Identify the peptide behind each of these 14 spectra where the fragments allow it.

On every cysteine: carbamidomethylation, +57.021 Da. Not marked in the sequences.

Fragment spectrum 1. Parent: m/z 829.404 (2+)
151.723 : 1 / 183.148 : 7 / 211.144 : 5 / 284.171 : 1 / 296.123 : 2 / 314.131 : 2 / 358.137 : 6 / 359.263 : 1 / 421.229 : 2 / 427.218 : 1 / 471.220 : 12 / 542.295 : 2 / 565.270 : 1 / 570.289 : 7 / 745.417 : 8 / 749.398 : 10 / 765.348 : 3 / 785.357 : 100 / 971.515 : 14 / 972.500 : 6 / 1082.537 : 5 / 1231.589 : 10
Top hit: DTPIMEPEPQVHHK, probability 90%
Modifications: none; Chemical formula: C72H112N20O23S; Cleavages seen: 6 of 13
Ions assigned: 971.52 = y8, 1231.59 = y10, 745.42 = y6, 1082.54 = y9-18, 296.12 = b3-18, 421.23 = y3, 314.13 = b3, 284.17 = y2, 427.22 = b4

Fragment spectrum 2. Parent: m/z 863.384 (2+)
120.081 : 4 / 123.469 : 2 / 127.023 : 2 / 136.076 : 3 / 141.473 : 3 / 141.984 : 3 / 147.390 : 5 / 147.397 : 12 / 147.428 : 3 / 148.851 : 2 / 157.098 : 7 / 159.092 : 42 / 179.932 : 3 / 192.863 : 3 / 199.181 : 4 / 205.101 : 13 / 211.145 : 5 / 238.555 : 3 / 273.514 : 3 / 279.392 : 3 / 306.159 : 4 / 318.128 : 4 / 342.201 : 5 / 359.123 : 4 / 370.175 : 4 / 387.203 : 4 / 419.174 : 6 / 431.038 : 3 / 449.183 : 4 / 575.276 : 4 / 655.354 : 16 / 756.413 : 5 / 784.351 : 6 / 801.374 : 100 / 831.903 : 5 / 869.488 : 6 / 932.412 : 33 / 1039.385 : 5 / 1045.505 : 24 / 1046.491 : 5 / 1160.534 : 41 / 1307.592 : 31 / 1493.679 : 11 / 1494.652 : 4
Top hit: TMWFDLMPETSPRD, probability 99%
Modifications: none; Chemical formula: C76H112N18O24S2; Cleavages seen: 8 of 13; Species: Trichoplusia ni
Ions assigned: 801.37 = y7, 159.09 = imm. W, 1160.53 = y10, 932.41 = y8, 1307.59 = y11, 1045.51 = y9, 205.10 = a2, 1493.68 = y12, 419.17 = b3, 784.35 = y7-17, 575.28 = y5, 449.18 = int(WFD), 318.13 = int(MW), 120.08 = imm. F, 370.18 = y3-17, 387.20 = y3

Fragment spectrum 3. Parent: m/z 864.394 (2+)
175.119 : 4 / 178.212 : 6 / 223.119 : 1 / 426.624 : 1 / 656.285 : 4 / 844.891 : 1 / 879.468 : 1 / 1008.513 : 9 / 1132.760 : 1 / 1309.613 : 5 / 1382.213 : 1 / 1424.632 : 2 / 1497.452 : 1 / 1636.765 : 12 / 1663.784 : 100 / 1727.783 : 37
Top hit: M[Oxidation]RDWDEIYNSAGVR, probability 90%
Modifications: oxidation on M1; Chemical formula: C73H110N22O25S; Cleavages seen: 5 of 13; Species: Trichoplusia ni
Ions assigned: 1727.78 = parent, 1008.51 = y9, 1309.61 = y11, 175.12 = y1, 1424.63 = y12, 879.47 = y8

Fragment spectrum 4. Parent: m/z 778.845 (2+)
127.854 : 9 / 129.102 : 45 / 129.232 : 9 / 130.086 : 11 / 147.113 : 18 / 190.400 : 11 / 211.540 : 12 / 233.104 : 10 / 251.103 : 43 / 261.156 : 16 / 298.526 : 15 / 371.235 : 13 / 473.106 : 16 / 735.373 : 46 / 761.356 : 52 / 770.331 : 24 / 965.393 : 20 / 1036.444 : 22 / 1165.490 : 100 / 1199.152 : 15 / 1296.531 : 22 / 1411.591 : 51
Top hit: DYGGTRPSMAEMNK, probability 90%
Modifications: none; Chemical formula: C63H101N19O23S2; Cleavages seen: 4 of 13; Species: Trichoplusia ni
Ions assigned: 1165.49 = b11, 129.10 = y1-18, 251.10 = a2, 770.33 = parent-17(2+), 1036.44 = b10, 1296.53 = b12, 147.11 = y1, 261.16 = y2, 130.09 = y1-17

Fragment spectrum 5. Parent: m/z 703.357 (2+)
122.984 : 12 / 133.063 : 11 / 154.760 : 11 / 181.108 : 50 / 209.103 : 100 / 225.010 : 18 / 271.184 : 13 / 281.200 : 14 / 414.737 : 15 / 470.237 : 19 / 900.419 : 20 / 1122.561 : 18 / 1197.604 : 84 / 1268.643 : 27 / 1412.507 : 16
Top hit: HAALLVDTDGEHK, probability 90%
Modifications: none; Chemical formula: C60H96N18O21; Cleavages seen: 5 of 12
Ions assigned: 209.10 = b2, 1197.60 = y11, 181.11 = a2, 1268.64 = y12, 900.42 = y8, 470.24 = y4, 1122.56 = b11

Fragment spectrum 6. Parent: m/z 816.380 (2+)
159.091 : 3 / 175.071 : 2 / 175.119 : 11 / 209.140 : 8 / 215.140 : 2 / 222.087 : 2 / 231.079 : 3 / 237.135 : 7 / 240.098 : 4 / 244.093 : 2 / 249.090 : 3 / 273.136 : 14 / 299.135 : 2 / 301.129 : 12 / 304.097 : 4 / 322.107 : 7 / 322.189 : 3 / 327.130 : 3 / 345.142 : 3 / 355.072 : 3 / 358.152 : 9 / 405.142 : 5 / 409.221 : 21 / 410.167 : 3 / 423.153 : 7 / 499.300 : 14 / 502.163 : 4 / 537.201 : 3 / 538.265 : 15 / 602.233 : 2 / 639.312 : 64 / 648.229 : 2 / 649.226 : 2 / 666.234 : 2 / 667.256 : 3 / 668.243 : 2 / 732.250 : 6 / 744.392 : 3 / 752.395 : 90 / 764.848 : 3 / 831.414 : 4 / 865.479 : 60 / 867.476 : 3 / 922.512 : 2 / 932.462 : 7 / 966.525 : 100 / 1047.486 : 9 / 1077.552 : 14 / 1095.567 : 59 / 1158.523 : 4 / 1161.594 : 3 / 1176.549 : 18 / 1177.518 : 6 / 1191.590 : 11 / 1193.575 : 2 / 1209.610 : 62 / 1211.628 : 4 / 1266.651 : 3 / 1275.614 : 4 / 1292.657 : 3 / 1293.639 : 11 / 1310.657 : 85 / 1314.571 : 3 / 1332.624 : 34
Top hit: SSM[Oxidation]TNETIITESFR, probability 99%
Modifications: oxidation on M3; Chemical formula: C67H110N18O27S; Cleavages seen: 12 of 13; Species: Trichoplusia ni
Ions assigned: 966.53 = y8, 752.40 = y6, 1310.66 = y11, 639.31 = y5, 1209.61 = y10, 865.48 = y7, 1095.57 = y9, 409.22 = y3, 538.27 = y4, 1077.55 = y9-18, 1293.64 = y11-17, 1191.59 = y10-18, 175.12 = y1, 322.11 = b3, 423.15 = b4, 405.14 = b4-18, 304.10 = b3-18, 1292.66 = y11-18, 327.13 = int(TNE-18), 322.19 = y2, 345.14 = int(TNE), 537.20 = b5, 231.08 = int(M[Oxidation]T-18), 249.09 = int(M[Oxidation]T), 244.09 = int(NE), 175.07 = b2, 215.14 = int(TI), 648.23 = b6-18, 666.23 = b6

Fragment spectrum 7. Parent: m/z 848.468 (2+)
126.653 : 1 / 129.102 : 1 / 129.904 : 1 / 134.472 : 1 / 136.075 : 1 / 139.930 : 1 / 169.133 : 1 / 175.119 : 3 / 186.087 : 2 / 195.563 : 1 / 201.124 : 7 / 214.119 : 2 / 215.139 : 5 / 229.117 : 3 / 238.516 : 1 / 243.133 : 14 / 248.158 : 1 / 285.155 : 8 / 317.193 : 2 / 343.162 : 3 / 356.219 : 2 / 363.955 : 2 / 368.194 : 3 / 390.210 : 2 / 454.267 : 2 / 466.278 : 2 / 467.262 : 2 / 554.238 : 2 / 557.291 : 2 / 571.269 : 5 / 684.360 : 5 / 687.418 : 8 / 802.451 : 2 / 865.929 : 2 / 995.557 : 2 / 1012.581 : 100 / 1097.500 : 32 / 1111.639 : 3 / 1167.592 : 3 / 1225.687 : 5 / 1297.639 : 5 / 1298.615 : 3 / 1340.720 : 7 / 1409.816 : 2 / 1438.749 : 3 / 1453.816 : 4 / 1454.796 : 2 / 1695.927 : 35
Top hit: IELDNVPLDKLEAAR, probability 99%
Modifications: none; Chemical formula: C74H126N20O25; Cleavages seen: 9 of 14; Species: Trichoplusia ni
Ions assigned: 1012.58 = y9, 1695.93 = parent, 243.13 = b2, 687.42 = y6, 1340.72 = y12, 201.12 = int(LD-28), 1225.69 = y11, 215.14 = a2, 684.36 = b6, 1453.82 = y13, 229.12 = int(LD), 1111.64 = y10, 175.12 = y1, 343.16 = int(LDN), 802.45 = y7, 995.56 = y9-17, 317.19 = y3, 356.22 = b3, 454.27 = int(PLDK), 214.12 = int(NV)

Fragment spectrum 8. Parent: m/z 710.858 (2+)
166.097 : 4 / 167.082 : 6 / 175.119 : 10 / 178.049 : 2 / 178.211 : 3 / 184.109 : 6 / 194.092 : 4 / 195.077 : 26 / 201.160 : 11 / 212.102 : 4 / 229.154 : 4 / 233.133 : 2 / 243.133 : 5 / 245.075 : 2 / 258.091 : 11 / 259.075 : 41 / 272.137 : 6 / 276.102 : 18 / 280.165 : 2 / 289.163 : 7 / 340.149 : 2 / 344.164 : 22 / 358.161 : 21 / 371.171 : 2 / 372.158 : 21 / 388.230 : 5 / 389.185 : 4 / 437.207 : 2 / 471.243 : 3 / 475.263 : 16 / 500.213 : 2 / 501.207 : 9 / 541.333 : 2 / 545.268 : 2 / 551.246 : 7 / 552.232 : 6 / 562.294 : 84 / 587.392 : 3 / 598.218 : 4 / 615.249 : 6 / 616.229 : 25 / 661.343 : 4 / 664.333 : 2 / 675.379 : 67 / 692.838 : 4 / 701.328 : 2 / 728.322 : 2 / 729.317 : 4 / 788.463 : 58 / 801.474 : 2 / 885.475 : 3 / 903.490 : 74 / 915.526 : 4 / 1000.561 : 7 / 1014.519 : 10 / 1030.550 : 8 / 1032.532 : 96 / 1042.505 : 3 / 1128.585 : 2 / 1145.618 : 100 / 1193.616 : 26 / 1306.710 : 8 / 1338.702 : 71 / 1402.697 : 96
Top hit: QM[Oxidation]IEDLISSVNR, probability 99%
Modifications: oxidation on M2; Chemical formula: C58H101N17O22S; Cleavages seen: 10 of 11
Ions assigned: 1145.62 = y10, 1032.53 = y9, 562.29 = y5, 903.49 = y8, 675.38 = y6, 788.46 = y7, 259.08 = b2-17, 616.23 = b5-17, 372.16 = b3-17, 358.16 = int(IED), 276.10 = b2, 475.26 = y4, 258.09 = b2-18, 1014.52 = y9-18, 175.12 = y1, 501.21 = b4-17, 289.16 = y2, 272.14 = y2-17, 615.25 = b5-18, 243.13 = int(IE), 388.23 = y3, 389.19 = b3, 729.32 = b6-17, 212.10 = b2-64, 885.48 = y8-18, 471.24 = int(IEDL), 1128.59 = y10-17, 545.27 = y5-17, 728.32 = b6-18, 371.17 = b3-18, 500.21 = b4-18, 340.15 = int(IED-18), 245.08 = int(ED)

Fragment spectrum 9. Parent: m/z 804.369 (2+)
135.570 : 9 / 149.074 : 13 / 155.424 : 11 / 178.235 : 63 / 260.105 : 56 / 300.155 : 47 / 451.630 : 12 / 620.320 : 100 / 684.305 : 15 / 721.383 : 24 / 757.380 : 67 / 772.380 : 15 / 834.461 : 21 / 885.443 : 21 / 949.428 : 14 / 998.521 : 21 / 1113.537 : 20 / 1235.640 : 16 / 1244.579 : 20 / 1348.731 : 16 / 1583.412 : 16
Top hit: GELMDLQHGSAFM[Oxidation]R, probability 60%
Ions assigned: 300.16 = b3, 998.52 = y9-64, 1244.58 = y11-64, 1113.54 = y10-64, 684.31 = y6, 949.43 = y8

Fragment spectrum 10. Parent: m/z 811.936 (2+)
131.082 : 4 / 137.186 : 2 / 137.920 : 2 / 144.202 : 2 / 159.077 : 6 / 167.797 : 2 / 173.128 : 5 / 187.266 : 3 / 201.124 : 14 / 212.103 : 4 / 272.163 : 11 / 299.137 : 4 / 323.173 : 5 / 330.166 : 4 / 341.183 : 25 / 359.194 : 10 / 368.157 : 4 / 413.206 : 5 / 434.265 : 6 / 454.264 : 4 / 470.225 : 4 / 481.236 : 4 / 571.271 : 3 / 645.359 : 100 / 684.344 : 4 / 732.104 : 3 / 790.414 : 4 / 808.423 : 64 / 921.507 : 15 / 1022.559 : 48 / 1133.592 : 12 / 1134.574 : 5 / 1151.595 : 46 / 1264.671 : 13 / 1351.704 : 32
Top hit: SAISLETLYPNSSLK, probability 99%
Modifications: none; Chemical formula: C72H119N17O25; Cleavages seen: 9 of 14; Species: Trichoplusia ni
Ions assigned: 645.36 = y6, 808.42 = y7, 1022.56 = y9, 1151.60 = y10, 1351.70 = y12, 341.18 = b4-18, 921.51 = y8, 201.12 = int(IS), 1264.67 = y11, 1133.59 = y10-18, 272.16 = b3, 359.19 = b4, 159.08 = b2, 434.27 = y4, 1134.57 = y10-17, 173.13 = int(IS-28), 330.17 = int(SLE), 212.10 = int(PN), 454.26 = b5-18, 131.08 = a2, 299.14 = int(PNS), 790.41 = y7-18

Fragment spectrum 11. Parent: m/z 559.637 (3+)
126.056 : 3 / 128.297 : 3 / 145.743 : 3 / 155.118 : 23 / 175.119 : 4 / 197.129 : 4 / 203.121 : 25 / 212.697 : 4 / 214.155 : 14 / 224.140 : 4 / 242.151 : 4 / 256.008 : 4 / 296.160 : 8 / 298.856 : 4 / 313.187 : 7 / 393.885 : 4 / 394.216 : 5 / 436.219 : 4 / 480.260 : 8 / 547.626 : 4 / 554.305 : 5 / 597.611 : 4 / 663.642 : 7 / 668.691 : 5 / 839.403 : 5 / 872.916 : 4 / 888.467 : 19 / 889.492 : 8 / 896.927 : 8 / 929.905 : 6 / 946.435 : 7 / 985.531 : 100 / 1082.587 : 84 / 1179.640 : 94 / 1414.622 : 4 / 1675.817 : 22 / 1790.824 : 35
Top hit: QLAANPPPPASHALHR, probability 90%
Modifications: none; Chemical formula: C74H117N25O20; Cleavages seen: 6 of 15; Species: Trichoplusia ni
Ions assigned: 985.53 = y9, 1179.64 = y11, 1082.59 = y10, 214.16 = a2, 296.16 = b3-17, 480.26 = b5-18, 313.19 = b3, 242.15 = b2, 224.14 = b2-18, 175.12 = y1

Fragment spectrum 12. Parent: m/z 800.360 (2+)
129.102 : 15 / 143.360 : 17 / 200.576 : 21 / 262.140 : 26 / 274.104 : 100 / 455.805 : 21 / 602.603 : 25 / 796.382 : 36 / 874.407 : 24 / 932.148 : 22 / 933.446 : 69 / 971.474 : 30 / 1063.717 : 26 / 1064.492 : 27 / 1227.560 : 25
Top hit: SGEVYMHASQFTDK, probability 90%
Modifications: none; Chemical formula: C69H102N18O24S; Cleavages seen: 6 of 13; Species: Trichoplusia ni
Ions assigned: 274.10 = b3, 933.45 = y8, 796.38 = y7, 1064.49 = y9, 262.14 = y2, 1227.56 = y10, 129.10 = y1-18

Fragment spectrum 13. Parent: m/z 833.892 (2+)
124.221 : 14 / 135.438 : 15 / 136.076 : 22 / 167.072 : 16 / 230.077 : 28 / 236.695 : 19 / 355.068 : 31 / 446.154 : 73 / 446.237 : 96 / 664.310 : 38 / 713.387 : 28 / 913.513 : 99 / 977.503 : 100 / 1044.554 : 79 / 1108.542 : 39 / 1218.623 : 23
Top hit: NDTDIMSLLAM[Oxidation]PSSR, probability 90%
Modifications: oxidation on M11; Chemical formula: C67H115N19O26S2; Cleavages seen: 6 of 14
Ions assigned: 977.50 = y9, 913.51 = y9-64, 446.24 = y4, 1044.55 = y10-64, 446.15 = b4, 1108.54 = y10, 664.31 = y6, 230.08 = b2

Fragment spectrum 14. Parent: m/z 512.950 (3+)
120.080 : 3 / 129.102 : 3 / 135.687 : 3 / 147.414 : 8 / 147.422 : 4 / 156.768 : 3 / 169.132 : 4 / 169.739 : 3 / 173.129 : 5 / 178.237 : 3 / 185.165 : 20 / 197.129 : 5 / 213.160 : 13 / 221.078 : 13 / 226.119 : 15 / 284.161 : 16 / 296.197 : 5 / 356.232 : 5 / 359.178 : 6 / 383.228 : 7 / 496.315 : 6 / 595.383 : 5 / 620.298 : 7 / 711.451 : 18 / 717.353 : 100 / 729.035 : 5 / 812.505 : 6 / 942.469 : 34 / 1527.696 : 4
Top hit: IVSPVVPQPGAWMR, probability 90%
Modifications: none; Chemical formula: C71H113N19O17S; Cleavages seen: 5 of 13
Ions assigned: 717.35 = y6, 942.47 = y8, 185.17 = a2, 284.16 = int(VSP), 226.12 = int(PQ), 213.16 = b2, 383.23 = int(VSPV), 620.30 = y5, 359.18 = y6(2+), 496.32 = b5, 296.20 = int(PVV), 197.13 = int(PV), 595.38 = b6, 169.13 = int(PV-28)

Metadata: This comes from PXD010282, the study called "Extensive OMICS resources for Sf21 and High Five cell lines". Species in the dataset: Spodoptera frugiperda and Trichoplusia ni. enzyme=trypsin. Multiply charged fragments may be listed at their singly charged m/z, since the data were charge-deconvoluted.